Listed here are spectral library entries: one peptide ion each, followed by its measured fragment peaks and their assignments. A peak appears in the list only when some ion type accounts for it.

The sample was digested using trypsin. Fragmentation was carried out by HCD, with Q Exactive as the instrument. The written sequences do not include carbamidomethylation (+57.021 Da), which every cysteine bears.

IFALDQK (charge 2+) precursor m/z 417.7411
721.388 / 20.3 = y(6)
704.366 / 3.4 = y(6)-NH3
574.320 / 25.7 = y(5)
503.278 / 17.4 = y(4)
447.224 / 6.5 = int(FALD)
428.215 / 2.3 = int(ALDQ)
390.199 / 17.2 = y(3)
373.173 / 1.7 = y(3)-NH3
357.175 / 2.6 = int(LDQ)
332.197 / 6.1 = b(3)
300.156 / 11.0 = int(ALD)
275.172 / 26.5 = y(2)
261.160 / 10.1 = b(2)
258.145 / 53.4 = y(2)-NH3
257.161 / 25.2 = y(2)-H2O
233.165 / 48.0 = a(2)
147.113 / 24.2 = y(1)
130.086 / 16.3 = y(1)-NH3
129.102 / 37.9 = y(1)-H2O
120.081 / 100.0 = immonium F
Posterior probability: 99%

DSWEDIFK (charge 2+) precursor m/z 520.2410
837.415 / 7.0 = y(6)
651.336 / 26.9 = y(5)
633.325 / 9.6 = y(5)-H2O
544.241 / 2.0 = int(WEDI)
522.293 / 14.3 = y(4)
518.188 / 1.3 = b(4)
500.180 / 1.4 = b(4)-H2O
431.157 / 20.3 = int(WED)
410.697 / 7.6 = y(6)-NH3 2+
407.266 / 12.6 = y(3)
371.135 / 4.9 = b(3)-H2O
358.161 / 12.2 = int(EDI)
340.152 / 3.5 = int(EDI-H2O)
316.129 / 7.7 = int(WE)
294.181 / 50.3 = y(2)
288.136 / 2.3 = int(WE-CO)
277.153 / 1.1 = y(2)-NH3
276.171 / 7.5 = y(2)-H2O
274.119 / 5.1 = int(SW)
261.161 / 2.2 = int(IF)
256.109 / 3.6 = int(SW-H2O)
246.124 / 8.7 = int(SW-CO)
245.077 / 18.5 = int(ED)
233.165 / 4.6 = int(IF-CO)
229.118 / 6.4 = int(DI)
227.066 / 3.6 = int(ED-H2O)
217.082 / 1.8 = int(ED-CO)
203.066 / 8.0 = b(2)
201.124 / 8.2 = int(DI-CO)
185.056 / 3.3 = b(2)-H2O
175.072 / 46.8 = a(2)
159.092 / 100.0 = immonium W
147.113 / 31.9 = y(1)
130.086 / 19.5 = y(1)-NH3
129.102 / 31.2 = y(1)-H2O
120.081 / 26.6 = immonium F
Posterior probability: 99%

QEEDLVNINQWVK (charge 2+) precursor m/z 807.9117
1228.679 / 6.9 = y(10)
1165.554 / 16.0 = b(10)-H2O
1113.645 / 7.7 = y(9)
1037.489 / 11.4 = b(9)-H2O
1000.559 / 30.1 = y(8)
923.449 / 11.3 = b(8)-H2O
901.491 / 52.0 = y(7)
884.466 / 11.5 = y(7)-NH3
810.362 / 29.3 = b(7)-H2O
787.449 / 19.0 = y(6)
696.320 / 22.0 = b(6)-H2O
674.363 / 43.6 = y(5)
657.336 / 12.9 = y(5)-NH3
598.237 / 14.2 = b(5)-NH3
597.252 / 28.0 = b(5)-H2O
560.321 / 17.2 = y(4)
543.296 / 18.7 = y(4)-NH3
528.259 / 11.3 = int(NQWV)
502.178 / 11.3 = b(4)
485.153 / 98.6 = b(4)-NH3
484.168 / 69.4 = b(4)-H2O
470.237 / 23.6 = int(NINQ)
432.261 / 52.4 = y(3)
429.189 / 32.3 = int(NQW)
414.213 / 7.0 = int(QWV)
387.152 / 11.6 = b(3)
370.125 / 38.0 = b(3)-NH3
369.141 / 25.0 = b(3)-H2O
358.161 / 14.3 = int(EDL)
356.192 / 17.0 = int(INQ)
342.178 / 14.9 = int(NIN)
328.186 / 7.6 = int(DLV)
327.204 / 21.1 = int(LVN)
315.144 / 8.3 = int(QW)
287.151 / 6.9 = int(QW-CO)
286.157 / 8.3 = int(WV)
258.162 / 15.4 = int(WV-CO)
258.109 / 32.1 = b(2)
246.182 / 29.0 = y(2)
245.077 / 72.9 = int(ED)
243.110 / 50.7 = int(NQ)
241.082 / 100.0 = b(2)-NH3
240.098 / 44.4 = b(2)-H2O
230.114 / 45.2 = a(2)
229.118 / 14.6 = int(DL)
228.135 / 35.0 = int(NI)
227.066 / 23.2 = int(ED-H2O)
214.119 / 17.1 = int(VN)
201.124 / 19.6 = int(DL-CO)
200.139 / 19.9 = int(NI-CO)
186.124 / 7.6 = int(VN-CO)
159.092 / 70.5 = immonium W
147.113 / 56.6 = y(1)
130.086 / 36.6 = y(1)-NH3
129.102 / 93.3 = y(1)-H2O
Posterior probability: 99%